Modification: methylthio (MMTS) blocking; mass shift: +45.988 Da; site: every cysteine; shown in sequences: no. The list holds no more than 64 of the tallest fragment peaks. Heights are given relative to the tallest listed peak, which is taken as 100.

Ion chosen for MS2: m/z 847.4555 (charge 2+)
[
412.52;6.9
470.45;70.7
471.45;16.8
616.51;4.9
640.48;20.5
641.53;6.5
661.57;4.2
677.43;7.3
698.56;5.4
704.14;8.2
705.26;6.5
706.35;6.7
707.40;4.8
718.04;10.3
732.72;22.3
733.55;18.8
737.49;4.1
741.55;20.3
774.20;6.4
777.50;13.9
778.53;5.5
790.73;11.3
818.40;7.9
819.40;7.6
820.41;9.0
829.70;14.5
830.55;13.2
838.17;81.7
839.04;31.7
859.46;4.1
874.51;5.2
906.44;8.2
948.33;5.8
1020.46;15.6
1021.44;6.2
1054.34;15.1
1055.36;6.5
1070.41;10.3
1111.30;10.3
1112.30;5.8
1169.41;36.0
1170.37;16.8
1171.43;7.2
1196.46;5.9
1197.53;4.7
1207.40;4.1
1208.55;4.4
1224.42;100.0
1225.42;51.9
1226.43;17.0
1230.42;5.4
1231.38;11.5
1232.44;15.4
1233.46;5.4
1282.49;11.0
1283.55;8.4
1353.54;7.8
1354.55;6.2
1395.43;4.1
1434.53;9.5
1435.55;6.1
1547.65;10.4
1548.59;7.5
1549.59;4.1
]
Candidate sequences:
#1 LVQALCNEHGIPLIK	99%
Calculated mass: 1692.9055 Da
Mass error: -5.4 ppm
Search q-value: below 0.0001
Species: Bemisia tabaci
Precursor neutral mass: 1692.896 Da
Interpreted peaks:
- 1224.42: b11+
- 838.17: prec-H2O++
- 470.45: y4+
- 1225.42: b11+ isotope
- 1169.41: y10+
- 640.48: y6+
- 741.55: y13++
- 471.45: y4+ isotope
- 1170.37: y10+ isotope
- 1020.46: y9+
- 1054.34: b9+
- 777.50: y7+
- 790.73: y14++
- 1282.49: y11+
- 1547.65: b14+
- 1111.30: b10+
- 1434.53: b13+
- 1283.55: y11+ isotope
- 906.44: y8+
- 1353.54: y12+
- 1548.59: b14+ isotope
- 677.43: y12++
- 1055.36: b9+ isotope
- 641.53: y6+ isotope
- 1354.55: y12+ isotope
- 1021.44: y9+ isotope
- 1435.55: b13+ isotope
- 1196.46: a11+
- 1112.30: b10+ isotope
- 778.53: y7+ isotope
- 1207.40: b11-NH3+

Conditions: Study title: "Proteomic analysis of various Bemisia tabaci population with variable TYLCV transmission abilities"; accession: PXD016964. The biological material was derived from Bemisia tabaci. Conditions of this sample: material: whole adult insects; medium: cotton seedlings. The protease here was trypsin. Data were collected on LTQ Orbitrap Velos. Fragment m/z values are accurate only to about 0.5.